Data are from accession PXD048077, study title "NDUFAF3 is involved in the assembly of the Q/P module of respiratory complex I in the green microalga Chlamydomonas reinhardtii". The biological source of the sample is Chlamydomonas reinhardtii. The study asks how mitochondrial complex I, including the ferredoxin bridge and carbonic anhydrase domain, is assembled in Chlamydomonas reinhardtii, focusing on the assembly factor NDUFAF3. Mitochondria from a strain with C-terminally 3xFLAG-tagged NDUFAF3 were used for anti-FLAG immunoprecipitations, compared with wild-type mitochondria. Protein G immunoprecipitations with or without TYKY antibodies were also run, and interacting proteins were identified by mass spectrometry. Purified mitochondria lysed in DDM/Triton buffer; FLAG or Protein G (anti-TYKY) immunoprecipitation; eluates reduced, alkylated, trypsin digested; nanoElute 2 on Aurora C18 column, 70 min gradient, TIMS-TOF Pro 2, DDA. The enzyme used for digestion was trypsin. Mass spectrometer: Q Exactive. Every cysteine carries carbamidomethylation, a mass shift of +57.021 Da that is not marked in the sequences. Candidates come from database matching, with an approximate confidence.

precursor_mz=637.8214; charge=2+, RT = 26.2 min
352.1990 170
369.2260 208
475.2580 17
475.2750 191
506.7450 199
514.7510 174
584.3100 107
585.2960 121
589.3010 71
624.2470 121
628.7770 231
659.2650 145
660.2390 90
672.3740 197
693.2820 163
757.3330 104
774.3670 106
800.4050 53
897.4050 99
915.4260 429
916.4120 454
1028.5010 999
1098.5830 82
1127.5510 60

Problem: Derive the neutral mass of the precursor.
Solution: The value is 1273.628 Da, the product of (m/z − 1.00728) and 2.

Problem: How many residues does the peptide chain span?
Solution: Length: 11 residues.

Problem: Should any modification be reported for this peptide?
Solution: Modifications to report: none.

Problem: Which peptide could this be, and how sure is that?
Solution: FVLDDTTNPPR 0.99

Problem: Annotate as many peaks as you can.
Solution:
m/z 352.1990: y3-NH3
m/z 369.2260: y3
m/z 475.2580: b4
m/z 514.7510: y9++
m/z 584.3100: y5
m/z 774.3670: b7-H2O
m/z 800.4050: y7
m/z 897.4050: y8-H2O
m/z 915.4260: y8
m/z 1028.5010: y9
m/z 1127.5510: y10

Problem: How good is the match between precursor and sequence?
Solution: The m/z should be 637.8224 in theory, so the error is -1.6 ppm.

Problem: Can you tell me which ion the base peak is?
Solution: m/z: 1028.5010 | Ion: y9 | Description: the last 9 residues (LDDTTNPPR), charge 1+

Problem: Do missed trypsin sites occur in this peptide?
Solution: No missed cleavages.